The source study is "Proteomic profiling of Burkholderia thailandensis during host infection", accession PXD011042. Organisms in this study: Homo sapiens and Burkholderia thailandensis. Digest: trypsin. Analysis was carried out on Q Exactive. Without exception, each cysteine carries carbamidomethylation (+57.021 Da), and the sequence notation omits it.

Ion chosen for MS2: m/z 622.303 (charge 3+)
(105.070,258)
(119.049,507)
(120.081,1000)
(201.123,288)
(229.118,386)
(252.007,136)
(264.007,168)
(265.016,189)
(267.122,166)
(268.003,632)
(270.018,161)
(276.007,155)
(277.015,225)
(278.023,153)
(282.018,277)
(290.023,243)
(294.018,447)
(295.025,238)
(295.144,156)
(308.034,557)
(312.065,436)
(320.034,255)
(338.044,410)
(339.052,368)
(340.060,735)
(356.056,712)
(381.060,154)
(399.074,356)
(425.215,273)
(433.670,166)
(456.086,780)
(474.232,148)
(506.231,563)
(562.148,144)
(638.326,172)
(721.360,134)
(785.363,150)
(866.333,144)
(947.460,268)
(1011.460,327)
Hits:
1. VEIAFFFPEM(ox)NVYSR: 90%
Modified residues: oxidation on M10
Monoisotopic mass: 1863.8866 Da
Cleavages seen: 5 of 14
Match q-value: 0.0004
Species: Burkholderia thailandensis
Precursor neutral mass: 1863.887 Da
Interpreted peaks: 425.22 [y3] | 638.33 [y5] | 785.36 [y6] | 1011.46 [y8] | 506.23 [y8++] | 229.12 [b2] | 721.36 [y6-CH4SO] | 947.46 [y8-CH4SO] | 474.23 [y8-CH4SO++] | 201.12 [a2] | 120.08 [Imm-F]